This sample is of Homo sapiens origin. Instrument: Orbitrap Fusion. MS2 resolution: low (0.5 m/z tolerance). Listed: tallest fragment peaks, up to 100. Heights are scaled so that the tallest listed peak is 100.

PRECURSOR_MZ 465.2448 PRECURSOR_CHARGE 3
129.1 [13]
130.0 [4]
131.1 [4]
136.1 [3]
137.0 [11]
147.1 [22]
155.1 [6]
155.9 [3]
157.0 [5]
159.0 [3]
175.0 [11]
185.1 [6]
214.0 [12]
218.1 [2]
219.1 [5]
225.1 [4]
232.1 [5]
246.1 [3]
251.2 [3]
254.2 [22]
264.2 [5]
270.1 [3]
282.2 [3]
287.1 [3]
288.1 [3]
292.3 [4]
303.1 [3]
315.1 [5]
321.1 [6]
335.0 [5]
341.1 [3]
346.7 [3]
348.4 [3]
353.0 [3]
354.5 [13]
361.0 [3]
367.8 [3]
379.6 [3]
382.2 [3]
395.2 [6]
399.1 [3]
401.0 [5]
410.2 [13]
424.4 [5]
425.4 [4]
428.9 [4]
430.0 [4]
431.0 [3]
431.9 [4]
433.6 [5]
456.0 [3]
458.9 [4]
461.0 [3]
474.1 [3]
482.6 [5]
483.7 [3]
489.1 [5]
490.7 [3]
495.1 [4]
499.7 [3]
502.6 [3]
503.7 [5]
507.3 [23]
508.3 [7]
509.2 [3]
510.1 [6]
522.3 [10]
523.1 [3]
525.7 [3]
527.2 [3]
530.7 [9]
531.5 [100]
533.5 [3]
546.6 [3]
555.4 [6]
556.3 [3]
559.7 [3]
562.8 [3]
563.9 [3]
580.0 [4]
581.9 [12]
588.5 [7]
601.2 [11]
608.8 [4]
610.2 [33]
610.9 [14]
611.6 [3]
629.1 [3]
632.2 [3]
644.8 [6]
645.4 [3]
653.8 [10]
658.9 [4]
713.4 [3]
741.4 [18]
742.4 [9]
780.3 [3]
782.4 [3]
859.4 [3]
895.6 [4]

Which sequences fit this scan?
SSGTPGR(+10)PHPGAPR(+10) (prob. 99%)

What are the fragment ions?
185.1: y1, 282.2: y2, 410.2: y4, 507.3: y5, 254.2: y5(2+), 741.4: y7, 531.5: y10(2+), 354.5: y10(3+), 581.9: y11(2+), 610.2: y12(2+), 653.8: y13(2+), 175.0: b2, 232.1: b3, 214.0: b3-18, 147.1: a2, 508.3: y5+i, 742.4: y7+i